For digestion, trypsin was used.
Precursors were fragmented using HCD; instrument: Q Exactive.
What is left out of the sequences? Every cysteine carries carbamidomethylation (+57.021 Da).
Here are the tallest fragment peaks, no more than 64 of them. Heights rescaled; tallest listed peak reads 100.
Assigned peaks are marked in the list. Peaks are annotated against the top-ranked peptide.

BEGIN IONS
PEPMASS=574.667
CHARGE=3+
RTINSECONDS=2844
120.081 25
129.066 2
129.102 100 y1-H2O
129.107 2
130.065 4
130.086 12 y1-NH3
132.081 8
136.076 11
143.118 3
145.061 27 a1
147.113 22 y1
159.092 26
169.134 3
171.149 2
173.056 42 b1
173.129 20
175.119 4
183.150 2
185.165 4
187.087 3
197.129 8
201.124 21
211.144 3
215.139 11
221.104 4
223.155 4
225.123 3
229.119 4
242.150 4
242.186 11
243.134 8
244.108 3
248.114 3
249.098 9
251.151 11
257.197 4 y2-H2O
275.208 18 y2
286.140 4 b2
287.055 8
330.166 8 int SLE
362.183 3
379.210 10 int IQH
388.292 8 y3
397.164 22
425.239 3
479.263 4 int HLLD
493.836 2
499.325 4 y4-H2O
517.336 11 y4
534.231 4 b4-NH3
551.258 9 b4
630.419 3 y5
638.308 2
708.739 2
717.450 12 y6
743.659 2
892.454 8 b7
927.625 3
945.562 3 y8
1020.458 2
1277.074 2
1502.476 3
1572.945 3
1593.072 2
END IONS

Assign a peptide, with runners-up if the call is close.
(carb)-EIQHLLDLSLELKK [0.90]

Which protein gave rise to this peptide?
Ornithine carbamoyltransferase (EAY46_18725, A0ABR9Z9H2), residues 20 to 33 (other genes whose proteins hold it: 3).

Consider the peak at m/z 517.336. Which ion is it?
mz=517.336; ion=y4; description=the last 4 residues (ELKK), charge 1+

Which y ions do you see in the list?
y1, y2, y3, y4, y5, y6 and y8.

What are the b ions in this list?
b1, b2, b4 and b7.